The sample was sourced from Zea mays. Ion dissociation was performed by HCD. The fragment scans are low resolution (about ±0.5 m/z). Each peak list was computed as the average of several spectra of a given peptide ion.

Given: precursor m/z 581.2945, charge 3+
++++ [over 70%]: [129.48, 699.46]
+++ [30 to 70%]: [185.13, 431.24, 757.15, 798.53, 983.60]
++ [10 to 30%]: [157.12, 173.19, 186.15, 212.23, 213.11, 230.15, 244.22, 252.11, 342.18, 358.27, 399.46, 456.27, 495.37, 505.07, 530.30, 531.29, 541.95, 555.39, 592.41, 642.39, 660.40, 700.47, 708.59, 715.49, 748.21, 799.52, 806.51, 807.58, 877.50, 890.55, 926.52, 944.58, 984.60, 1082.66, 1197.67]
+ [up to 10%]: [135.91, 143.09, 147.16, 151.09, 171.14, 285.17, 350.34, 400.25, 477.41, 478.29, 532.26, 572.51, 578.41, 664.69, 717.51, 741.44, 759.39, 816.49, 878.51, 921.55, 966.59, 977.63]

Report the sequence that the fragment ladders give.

The neutral mass of the precursor (m/z 581.2945, 3+) is 1740.862 Da.

In the y series, reading runs from the C-terminus and begins at water plus a proton (19.018):
y1 147.16: +128.14 = K/Q
y2 244.22: +97.06 = P
y3 358.27: +114.05 = N
y4 495.37: +137.10 = H
y5 642.39: +147.02 = F
y6 699.46: +57.07 = G
y7 798.53: +99.07 = V
y9 983.60: +185.07 = tentatively A + N, or G + K/Q, order unknown
y10 1082.66: +99.06 = V
y11 1197.67: +115.01 = D
From the last y ion up to MH+: 544.20 = a gap that this step does not resolve

b ladder (N-terminus first), start = proton (1.007):
b2 230.15: +229.14 = tentatively D + N, or K/Q + T, order unknown
b(n) 660.40: +430.25 = a gap that this step does not resolve
b(n) 759.39: +98.99 = V
b(n) 816.49: +57.10 = G
b(n) 944.58: +128.09 = K/Q

b 230.15 plus y 1197.67 differs from the neutral mass plus two protons by 315.06 = tentatively E + W, order unknown

These steps get as far as [229.14][315.06]DVG(K/Q)VGFHNP(K/Q), leaving the gaps open.

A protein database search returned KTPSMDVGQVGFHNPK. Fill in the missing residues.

229.14: KT, 229.143 by calculation
315.06: PSM, 315.125 by calculation
The whole peptide comes to 1740.862 Da, against 1740.862 measured.

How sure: 0.99
Matched peaks: y1 = 147.16, b2-H2O = 212.23, b2 = 230.15, y2 = 244.22, y6++ = 350.34, y3 = 358.27, y4-H2O = 477.41, y4-NH3 = 478.29, y4 = 495.37, y10++ or b11-H2O++ = 541.95, y5 = 642.39, b6 = 660.40, y6 = 699.46, y6 M+1 = 700.47, y13++ = 708.59, y14++ = 757.15, b7 = 759.39, y7 = 798.53, y7 M+1 = 799.52, y15++ = 807.58, b8 = 816.49, y8 or b9-H2O = 926.52, b9 = 944.58, y9-NH3 = 966.59, y9 = 983.60, y9 M+1 = 984.60, y10 = 1082.66, y11 = 1197.67